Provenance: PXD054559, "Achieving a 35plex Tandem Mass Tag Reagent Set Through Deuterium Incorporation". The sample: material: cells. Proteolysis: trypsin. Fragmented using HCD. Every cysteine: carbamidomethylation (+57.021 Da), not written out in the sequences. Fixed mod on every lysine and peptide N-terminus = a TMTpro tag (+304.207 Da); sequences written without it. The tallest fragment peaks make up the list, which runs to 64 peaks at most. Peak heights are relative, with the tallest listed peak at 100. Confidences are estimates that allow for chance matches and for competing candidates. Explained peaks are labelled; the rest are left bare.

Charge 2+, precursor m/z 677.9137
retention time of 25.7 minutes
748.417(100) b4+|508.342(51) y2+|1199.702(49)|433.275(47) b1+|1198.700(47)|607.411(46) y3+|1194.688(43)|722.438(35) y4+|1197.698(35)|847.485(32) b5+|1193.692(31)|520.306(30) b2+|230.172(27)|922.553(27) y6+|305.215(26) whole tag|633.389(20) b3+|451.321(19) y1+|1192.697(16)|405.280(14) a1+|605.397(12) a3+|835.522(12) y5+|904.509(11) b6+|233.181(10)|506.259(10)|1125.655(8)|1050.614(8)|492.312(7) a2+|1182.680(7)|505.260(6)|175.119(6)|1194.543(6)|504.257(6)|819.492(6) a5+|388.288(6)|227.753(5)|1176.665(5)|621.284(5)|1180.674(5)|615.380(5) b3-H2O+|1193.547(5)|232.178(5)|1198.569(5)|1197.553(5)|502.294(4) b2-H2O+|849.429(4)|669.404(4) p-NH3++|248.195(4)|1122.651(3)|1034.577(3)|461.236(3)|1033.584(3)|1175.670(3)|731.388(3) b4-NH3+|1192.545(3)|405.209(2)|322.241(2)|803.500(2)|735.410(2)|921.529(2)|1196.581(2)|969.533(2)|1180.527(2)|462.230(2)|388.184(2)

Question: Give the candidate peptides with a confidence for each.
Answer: QSIDVGK (confident, 99%)

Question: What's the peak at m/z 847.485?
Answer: The m/z 847.485 peak is b5+, meaning the first 5 residues (QSIDV), charge 1+.